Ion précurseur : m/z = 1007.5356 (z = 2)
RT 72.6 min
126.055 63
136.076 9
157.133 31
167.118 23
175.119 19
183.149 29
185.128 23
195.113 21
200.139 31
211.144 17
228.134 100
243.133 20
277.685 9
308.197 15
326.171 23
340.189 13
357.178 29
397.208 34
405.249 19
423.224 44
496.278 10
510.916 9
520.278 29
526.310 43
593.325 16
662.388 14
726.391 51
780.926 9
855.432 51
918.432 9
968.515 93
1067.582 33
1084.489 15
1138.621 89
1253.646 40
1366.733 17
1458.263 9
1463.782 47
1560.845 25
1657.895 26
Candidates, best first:
1) (carb)-AIEPPPLDAVIEAEHTLR | 99%
Modifications: carbamylation on the N-terminus
Molecular formula: C89H144N24O29
Calculated mass: 2013.0531 Da
Precursor mass error: +1.8 ppm
Explained intensity: 84%
Bond coverage: 13 of 17
Stretches of unproven order: A1-I2, A13-E14, H15-L17
Marked peaks: 167.12 is PP-CO internal | 175.12 is y1 | 183.15 is PL-CO internal | 195.11 is PP internal | 200.14 is a2 | 211.14 is PL internal | 228.13 is b2 | 243.13 is IE internal | 308.20 is PPL internal | 326.17 is PLD internal | 340.19 is IEP internal | 357.18 is b3 | 397.21 is PLDA internal | 405.25 is PPPL internal | 423.22 is PPLD internal | 496.28 is PLDAV internal | 520.28 is PPPLD internal | 526.31 is y4 | 593.33 is PPLDAV internal | 726.39 is y6 | 780.93 is y14++ | 855.43 is y7 | 968.52 is y8 | 1067.58 is y9 | 1138.62 is y10 | 1253.65 is y11 | 1366.73 is y12 | 1463.78 is y13 | 1560.85 is y14 | 1657.90 is y15

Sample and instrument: Sample source (organism): Homo sapiens. Conditions of this sample: clinical group: histologically normal; time: adult; material: monocytes; extract: basic reversed-phase peptide fractionation; method: basic reversed-phase fractionation, LTQ Orbitrap Velos; fraction: 05. Cleaved with trypsin. Ions fragmented via HCD.